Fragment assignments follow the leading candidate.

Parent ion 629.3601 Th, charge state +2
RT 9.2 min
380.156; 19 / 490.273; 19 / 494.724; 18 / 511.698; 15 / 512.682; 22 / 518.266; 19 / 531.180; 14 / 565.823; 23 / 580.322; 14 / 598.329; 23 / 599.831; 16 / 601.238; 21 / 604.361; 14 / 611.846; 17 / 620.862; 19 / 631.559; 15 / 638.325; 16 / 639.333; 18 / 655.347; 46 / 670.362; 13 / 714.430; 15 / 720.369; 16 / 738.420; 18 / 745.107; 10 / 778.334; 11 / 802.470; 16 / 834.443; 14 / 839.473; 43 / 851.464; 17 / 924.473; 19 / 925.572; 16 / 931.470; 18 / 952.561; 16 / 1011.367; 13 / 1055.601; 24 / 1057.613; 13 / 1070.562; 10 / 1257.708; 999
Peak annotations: 490.273: y4 | 802.470: y7 +QAL | 655.347: b5 | 839.473: b7 +LA | 952.561: b8 +L | 1070.562: y9-NH3 | 638.325: b5-NH3 | 1257.708: p
Rank 1: [Carbamidomethyl]-LREQALALMR
Conf.: very low, 30%

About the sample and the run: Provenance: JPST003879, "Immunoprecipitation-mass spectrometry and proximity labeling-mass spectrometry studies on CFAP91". Sample species: Mus musculus. The study asks which proteins interact with or lie close to the radial spoke 3 protein CFAP91 in mouse testis and sperm. Testis lysates from wild-type mice and from Cfap91 knockout mice rescued with a CFAP91-BioID2-3xFLAG transgene were immunoprecipitated with anti-FLAG. Sperm from the same genotypes were biotin-labelled and streptavidin pull-downs were analysed by LC-MS/MS. Sample details: method: nanoLC-MS/MS, timsTOF Pro. Digestion of the proteins employed trypsin.